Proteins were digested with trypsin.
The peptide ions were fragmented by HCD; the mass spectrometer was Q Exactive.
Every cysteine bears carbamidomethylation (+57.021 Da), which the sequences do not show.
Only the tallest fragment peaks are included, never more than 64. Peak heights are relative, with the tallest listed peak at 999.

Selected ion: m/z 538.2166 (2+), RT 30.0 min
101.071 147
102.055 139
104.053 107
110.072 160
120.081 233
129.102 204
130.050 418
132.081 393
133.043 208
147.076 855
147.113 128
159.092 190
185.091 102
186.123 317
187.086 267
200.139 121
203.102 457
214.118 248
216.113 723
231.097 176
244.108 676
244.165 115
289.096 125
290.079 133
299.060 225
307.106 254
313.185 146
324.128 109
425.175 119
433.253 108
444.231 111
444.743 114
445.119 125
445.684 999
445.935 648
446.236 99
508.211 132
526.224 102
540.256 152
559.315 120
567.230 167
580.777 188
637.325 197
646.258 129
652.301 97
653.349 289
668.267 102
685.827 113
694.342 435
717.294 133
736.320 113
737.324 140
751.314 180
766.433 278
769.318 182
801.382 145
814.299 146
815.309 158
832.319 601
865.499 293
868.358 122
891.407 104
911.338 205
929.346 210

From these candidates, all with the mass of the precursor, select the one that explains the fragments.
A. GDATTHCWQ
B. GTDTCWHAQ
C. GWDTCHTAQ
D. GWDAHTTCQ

Option D: GWDAHTTCQ.

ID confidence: confident
Assigned peaks: 147.076 y1 | 307.106 y2 | 646.258 y5 | 717.294 y6 | 832.319 y7 | 244.108 b2 | 567.230 b5 | 668.267 b6 | 769.318 b7 | 929.346 b8 | 130.050 y1-NH3 | 289.096 y2-H2O | 290.079 y2-NH3 | 814.299 y7-H2O | 815.309 y7-NH3 | 751.314 b7-H2O | 911.338 b8-H2O | 216.113 a2 | 324.128 internal DAH | 425.175 internal DAHT | 101.071 immonium Q | 110.072 immonium H | 133.043 immonium C(cam) | 159.092 immonium W